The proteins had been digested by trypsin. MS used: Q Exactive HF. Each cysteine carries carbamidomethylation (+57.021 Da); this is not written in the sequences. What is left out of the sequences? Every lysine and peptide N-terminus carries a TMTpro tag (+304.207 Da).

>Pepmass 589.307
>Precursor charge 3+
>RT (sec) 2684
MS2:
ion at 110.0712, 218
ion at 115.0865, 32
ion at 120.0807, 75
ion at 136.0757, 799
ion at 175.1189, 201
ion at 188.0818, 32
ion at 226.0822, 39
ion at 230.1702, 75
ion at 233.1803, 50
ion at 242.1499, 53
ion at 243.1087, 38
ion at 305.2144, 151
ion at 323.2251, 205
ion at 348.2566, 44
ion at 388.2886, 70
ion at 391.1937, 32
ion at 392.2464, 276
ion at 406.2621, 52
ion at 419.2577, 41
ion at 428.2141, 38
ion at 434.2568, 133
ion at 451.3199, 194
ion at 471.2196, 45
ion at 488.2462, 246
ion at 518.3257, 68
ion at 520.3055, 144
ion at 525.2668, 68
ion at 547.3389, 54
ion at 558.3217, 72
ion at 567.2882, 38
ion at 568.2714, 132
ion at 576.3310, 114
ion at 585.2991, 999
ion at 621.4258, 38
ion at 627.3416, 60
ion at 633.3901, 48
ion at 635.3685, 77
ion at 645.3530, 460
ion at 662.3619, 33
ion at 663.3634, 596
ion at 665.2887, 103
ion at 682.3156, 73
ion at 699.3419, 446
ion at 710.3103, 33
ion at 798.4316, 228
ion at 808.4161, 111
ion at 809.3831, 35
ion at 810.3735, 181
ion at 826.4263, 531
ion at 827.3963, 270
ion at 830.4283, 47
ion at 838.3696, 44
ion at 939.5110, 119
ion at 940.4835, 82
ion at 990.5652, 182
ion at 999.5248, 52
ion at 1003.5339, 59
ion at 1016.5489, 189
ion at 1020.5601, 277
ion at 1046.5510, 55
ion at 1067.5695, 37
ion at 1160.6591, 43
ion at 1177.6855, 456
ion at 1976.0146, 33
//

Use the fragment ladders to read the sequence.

In neutral form, the 3+ precursor at m/z 589.307 has a mass of 1764.899 Da.

Stepping through the y ions from the C-terminus, beginning from water plus a proton (19.018):
y1 175.1189: +156.1011 = R
y3 391.1937: +216.0748 = possibly D + T, or E + S
y4 488.2462: +97.0525 = P
y5 585.2991: +97.0529 = P
y6 699.3419: +114.0428 = N
y7 827.3963: +128.0544 = Q
y8 940.4835: +113.0872 = L/I
Remaining mass between the last y ion and MH+: 825.42 = a gap, not read here

Start at 1.007 (a proton) and follow the b series from the N-terminus:
b1 392.2464: +391.2391 = S with the terminal +304.21
b3 576.3310: +184.0846 = possibly P + S
b4 663.3634: +87.0324 = S
b5 826.4263: +163.0629 = Y
b6 939.5110: +113.0847 = L/I
b7 1067.5695: +128.0585 = Q

Combined: S{184.0846}SYLQNPP{216.0748}R. These steps give only the mass of each gap. Leu and Ile weigh the same, so both are written L.

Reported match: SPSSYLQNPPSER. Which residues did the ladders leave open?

The gap of 184.0846 is PS, calculated 184.085.
The gap of 216.0748 is SE, calculated 216.075.
Whole peptide: calculated 1764.897 Da, measured 1764.899.

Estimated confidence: very high
Identified fragments: imm. Y (136.0757); y1 (175.1189); int LQ (242.1499); int QN (243.1087); intact tag (305.2144); y3 (391.1937); b1 (392.2464); y4-NH3 (471.2196); y4 (488.2462); b3-H2O (558.3217); y5-H2O (567.2882); y5-NH3 (568.2714); b3 (576.3310); y5 (585.2991); a4 (635.3685); b4-H2O (645.3530); b4 (663.3634); y6-NH3 (682.3156); y6 (699.3419); a5 (798.4316); b5-H2O (808.4161); y7-H2O (809.3831); y7-NH3 (810.3735); b5 (826.4263); y7 (827.3963); b6 (939.5110); y8 (940.4835); b7 (1067.5695)